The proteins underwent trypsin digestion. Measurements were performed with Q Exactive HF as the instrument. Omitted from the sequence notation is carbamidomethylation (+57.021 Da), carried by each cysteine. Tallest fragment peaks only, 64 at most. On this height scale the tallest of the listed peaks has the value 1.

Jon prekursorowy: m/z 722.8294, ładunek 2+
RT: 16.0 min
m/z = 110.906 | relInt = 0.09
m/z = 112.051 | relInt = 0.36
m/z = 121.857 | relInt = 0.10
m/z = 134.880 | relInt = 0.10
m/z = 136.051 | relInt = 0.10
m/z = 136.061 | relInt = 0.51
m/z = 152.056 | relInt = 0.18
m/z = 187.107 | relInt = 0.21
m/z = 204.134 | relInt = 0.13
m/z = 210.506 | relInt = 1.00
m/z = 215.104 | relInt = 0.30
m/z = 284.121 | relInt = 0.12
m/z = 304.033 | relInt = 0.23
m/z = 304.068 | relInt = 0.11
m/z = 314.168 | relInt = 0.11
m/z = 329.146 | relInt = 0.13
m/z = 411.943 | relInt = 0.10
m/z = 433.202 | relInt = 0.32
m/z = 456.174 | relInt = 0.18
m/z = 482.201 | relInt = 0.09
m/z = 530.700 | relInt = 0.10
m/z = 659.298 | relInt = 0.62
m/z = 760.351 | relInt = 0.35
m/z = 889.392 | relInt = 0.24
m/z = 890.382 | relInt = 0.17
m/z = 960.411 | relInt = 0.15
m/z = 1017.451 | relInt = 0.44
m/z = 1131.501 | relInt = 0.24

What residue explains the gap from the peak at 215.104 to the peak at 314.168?
With a residue mass of 99.068, valine (V) matches the gap of 99.064.

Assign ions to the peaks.
y2 204.134
y5 433.202
y7 659.298
y8 760.351
y9 889.392
y10 960.411
y11 1017.451
y12 1131.501
b2 215.104
b3 314.168
a2 187.107
int. DVN 329.146
int. PEGGD 456.174

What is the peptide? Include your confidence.
VDVNGAETPEGGDGK
Confidence: 0.99